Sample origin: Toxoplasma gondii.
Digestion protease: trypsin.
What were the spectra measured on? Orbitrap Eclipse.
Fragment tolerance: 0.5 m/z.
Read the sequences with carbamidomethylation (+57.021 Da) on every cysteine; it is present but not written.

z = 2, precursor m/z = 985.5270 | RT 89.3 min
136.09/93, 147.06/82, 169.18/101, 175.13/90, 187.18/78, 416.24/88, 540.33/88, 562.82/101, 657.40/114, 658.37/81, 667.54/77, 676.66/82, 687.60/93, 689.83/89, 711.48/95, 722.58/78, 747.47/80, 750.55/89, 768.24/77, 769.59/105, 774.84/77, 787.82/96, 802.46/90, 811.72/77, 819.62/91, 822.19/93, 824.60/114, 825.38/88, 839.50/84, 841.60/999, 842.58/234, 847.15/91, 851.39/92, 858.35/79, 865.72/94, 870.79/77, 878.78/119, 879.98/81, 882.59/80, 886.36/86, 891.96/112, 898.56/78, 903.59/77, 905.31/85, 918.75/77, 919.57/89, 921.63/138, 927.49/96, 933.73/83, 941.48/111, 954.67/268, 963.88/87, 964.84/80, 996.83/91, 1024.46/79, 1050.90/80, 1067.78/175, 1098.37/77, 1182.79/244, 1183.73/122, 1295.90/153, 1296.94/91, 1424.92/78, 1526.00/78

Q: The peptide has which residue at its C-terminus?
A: It is arginine (R).

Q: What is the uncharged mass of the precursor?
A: First m/z − 1.00728, then × 2: 1969.039 Da.

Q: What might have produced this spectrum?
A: VSEETELDLLPSQLAIGR
Probability correct: 99%
Other contenders: none in contention

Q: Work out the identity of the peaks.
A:
841.60  y8
954.67  y9
1182.79  y11
842.58  y8 isotope
1067.78  y10
1295.90  y12
1183.73  y11 isotope
824.60  y8-NH3
657.40  b6-H2O or y6
169.18  b2-H2O
1296.94  y12 isotope
175.13  y1
416.24  y4
187.18  b2
1526.00  y14
1424.92  y13
903.59  b8

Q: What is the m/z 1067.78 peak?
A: m/z 1067.78 is labelled y10, which refers to the last 10 residues (LLPSQLAIGR), charge 1+.

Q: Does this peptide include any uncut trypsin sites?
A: No site was missed.

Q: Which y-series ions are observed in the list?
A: y1, y4, y8, y9, y10, y11, y12, y13 and y14.

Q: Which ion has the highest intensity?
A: That's y8 at m/z 841.60, in other words the last 8 residues (PSQLAIGR), charge 1+.